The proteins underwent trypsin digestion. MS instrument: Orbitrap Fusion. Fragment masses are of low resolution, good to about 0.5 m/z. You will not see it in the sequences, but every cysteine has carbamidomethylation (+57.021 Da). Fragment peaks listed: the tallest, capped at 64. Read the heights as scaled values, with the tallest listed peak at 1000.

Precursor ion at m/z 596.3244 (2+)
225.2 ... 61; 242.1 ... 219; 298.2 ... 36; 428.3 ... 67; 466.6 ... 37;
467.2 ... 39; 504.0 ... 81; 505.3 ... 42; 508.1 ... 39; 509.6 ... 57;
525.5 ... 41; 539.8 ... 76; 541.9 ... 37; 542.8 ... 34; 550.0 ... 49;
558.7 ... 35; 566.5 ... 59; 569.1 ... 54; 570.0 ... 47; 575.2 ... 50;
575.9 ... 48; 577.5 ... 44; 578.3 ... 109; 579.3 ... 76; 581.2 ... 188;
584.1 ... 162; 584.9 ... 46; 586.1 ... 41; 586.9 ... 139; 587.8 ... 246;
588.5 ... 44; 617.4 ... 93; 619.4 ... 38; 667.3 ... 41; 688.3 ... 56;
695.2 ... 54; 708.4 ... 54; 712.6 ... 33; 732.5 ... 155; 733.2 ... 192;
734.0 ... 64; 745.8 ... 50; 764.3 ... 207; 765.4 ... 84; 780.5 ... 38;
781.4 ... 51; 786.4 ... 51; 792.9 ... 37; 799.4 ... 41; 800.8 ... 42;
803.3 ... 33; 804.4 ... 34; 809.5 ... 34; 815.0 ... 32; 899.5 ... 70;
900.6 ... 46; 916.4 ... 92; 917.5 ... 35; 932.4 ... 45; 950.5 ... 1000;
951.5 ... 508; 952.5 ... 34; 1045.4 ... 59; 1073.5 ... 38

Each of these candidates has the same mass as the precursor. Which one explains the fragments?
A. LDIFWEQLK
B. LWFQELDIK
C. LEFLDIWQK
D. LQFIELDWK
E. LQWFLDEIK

Select E (LQWFLDEIK).

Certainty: 99%
Peaks accounted for: 950.5 [y7]; 951.5 [y7 iso1]; 242.1 [b2]; 764.3 [y6]; 617.4 [y5]; 765.4 [y6 iso1]; 504.0 [y4]; 539.8 [y8^2+]; 428.3 [b3]; 225.2 [b2-17]; 688.3 [b5]; 786.4 [b6-17]; 575.2 [b4]; 932.4 [b7]; 803.3 [b6]